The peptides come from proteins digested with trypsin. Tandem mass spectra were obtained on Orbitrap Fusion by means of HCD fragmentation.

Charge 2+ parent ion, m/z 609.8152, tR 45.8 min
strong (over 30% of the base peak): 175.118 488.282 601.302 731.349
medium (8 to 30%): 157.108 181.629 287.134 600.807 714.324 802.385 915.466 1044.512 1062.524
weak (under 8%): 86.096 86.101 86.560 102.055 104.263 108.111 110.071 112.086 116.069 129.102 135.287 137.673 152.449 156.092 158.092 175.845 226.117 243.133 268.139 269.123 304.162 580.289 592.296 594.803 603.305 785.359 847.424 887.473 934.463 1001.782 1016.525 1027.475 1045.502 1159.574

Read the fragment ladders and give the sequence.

Precursor (2+) at m/z 609.8152: neutral mass 1217.616 Da.

y ladder from the C-terminus, baseline water + proton = 19.018:
y1 175.118: +156.100 = R
y2 304.162: +129.044 = E
y4 488.282: +184.120 = a mass that would fit A + L/I
y5 603.305: +115.023 = D
y7 847.424: +244.119 = a mass that would fit F + P, or L/I + M
y8 934.463: +87.039 = S
y9 1062.524: +128.061 = Q
Delta (MH+ - last y): 156.10 = R

b series from the N-terminal end, starting value H+ (1.007):
b 731.349: +730.342 = a gap, left open
b 802.385: +71.036 = A
b 915.466: +113.081 = L/I
b 1044.512: +129.046 = E
What is left from the last b ion to MH+ less water: 156.10 = R

Result: RQS<244.119>DALER, incomplete where a mass is shown. L is written for L/I.

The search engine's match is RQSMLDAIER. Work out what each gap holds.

244.119: ML, 244.125 by calculation
The whole peptide comes to 1217.619 Da, against 1217.616 measured.

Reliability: secure, 99%
Marked peaks: 175.118 (y1 +R); 304.162 (y2 +E); 488.282 (y4 +AI); 603.305 (y5 +D); 847.424 (y7 +ML); 934.463 (y8 +S); 1062.524 (y9 +Q); 731.349 (b6); 802.385 (b7 +A); 915.466 (b8 +I); 1044.512 (b9 +E); 157.108 (y1-H2O); 158.092 (y1-NH3); 287.134 (y2-NH3); 1045.502 (y9-NH3); 268.139 (b2-NH3); 714.324 (b6-NH3); 785.359 (b7-NH3); 1027.475 (b9-NH3); 887.473 (a8); 600.807 (p-H2O++); 601.302 (p-NH3++); 243.133 (int IE); 86.096 (L/I immonium); 102.055 (E immonium); 112.086 (R-NH3 immonium)